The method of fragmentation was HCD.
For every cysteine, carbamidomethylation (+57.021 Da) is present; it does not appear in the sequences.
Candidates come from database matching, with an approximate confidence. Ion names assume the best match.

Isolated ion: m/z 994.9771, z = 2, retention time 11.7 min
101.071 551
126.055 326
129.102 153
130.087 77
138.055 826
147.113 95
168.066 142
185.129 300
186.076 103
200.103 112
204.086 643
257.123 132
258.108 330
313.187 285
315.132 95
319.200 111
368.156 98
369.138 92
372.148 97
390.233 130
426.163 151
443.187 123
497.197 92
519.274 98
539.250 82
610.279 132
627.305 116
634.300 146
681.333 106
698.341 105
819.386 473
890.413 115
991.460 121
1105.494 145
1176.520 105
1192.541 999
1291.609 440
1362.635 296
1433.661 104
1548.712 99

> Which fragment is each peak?
147.113 = y1 | 319.200 = y3 | 390.233 = y4 | 519.274 = y5 | 634.300 = y6 | 819.386 = y8 | 890.413 = y9 | 991.460 = y10 | 1105.494 = y11 | 1192.541 = y12 | 1291.609 = y13 | 1362.635 = y14 | 1433.661 = y15 | 185.129 = b2 | 313.187 = b3 | 627.305 = b6 | 698.341 = b7 | 129.102 = y1-H2O | 130.087 = y1-NH3 | 539.250 = b5-NH3 | 610.279 = b6-NH3 | 200.103 = AQ internal | 257.123 = NAA internal | 258.108 = QE internal | 372.148 = QEN internal | 443.187 = AQEN internal | 101.071 = imm(Q)

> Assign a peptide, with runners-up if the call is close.
LAQENAAVSNTAGQDEATAK - 99%

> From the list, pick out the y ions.
y1, y3, y4, y5, y6, y8, y9, y10, y11, y12, y13, y14 and y15.

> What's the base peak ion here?
At m/z 1192.541: y12, corresponding to the last 12 residues (SNTAGQDEATAK), charge 1+.

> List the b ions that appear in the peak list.
b2, b3, b6 and b7.

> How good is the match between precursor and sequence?
Compared with the calculated m/z (994.9796), the error amounts to -2.5 ppm.